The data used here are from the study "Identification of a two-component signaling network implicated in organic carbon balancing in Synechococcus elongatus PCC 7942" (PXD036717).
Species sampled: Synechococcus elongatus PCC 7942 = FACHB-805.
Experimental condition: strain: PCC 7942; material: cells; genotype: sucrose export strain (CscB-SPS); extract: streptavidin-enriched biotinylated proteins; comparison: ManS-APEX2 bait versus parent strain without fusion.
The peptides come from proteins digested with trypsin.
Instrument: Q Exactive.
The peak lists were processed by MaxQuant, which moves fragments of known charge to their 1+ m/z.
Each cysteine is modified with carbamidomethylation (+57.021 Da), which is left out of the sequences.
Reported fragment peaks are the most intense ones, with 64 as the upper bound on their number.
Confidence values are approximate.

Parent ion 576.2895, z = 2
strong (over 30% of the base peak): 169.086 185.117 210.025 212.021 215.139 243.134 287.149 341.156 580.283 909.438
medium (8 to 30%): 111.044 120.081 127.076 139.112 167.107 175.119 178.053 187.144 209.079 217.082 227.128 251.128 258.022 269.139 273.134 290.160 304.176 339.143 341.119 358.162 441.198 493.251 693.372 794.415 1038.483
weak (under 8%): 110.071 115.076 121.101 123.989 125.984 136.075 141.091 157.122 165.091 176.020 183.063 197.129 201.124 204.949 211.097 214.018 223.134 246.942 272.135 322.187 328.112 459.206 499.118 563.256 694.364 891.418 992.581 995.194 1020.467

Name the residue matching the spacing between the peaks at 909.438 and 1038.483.
A residue mass of 129.043, that of glutamate (E), matches the observed gap of 129.045.

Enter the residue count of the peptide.
Peptide length = 10 residues.

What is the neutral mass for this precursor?
The value is 1150.564 Da, the product of (m/z − 1.00728) and 2.

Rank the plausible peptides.
LEDTISGFNR
Chance of being right: 0.99

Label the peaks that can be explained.
y5 580.283, a2 215.139, y8 909.438, b2 243.134, y7 794.415, y6 693.372, y4 493.251, y1 175.119, b4-H2O 441.198, y9 1038.483, b3 358.162, immonium F 120.081, y2-NH3 272.135, b4 459.206, y9-H2O 1020.467, y5-NH3 563.256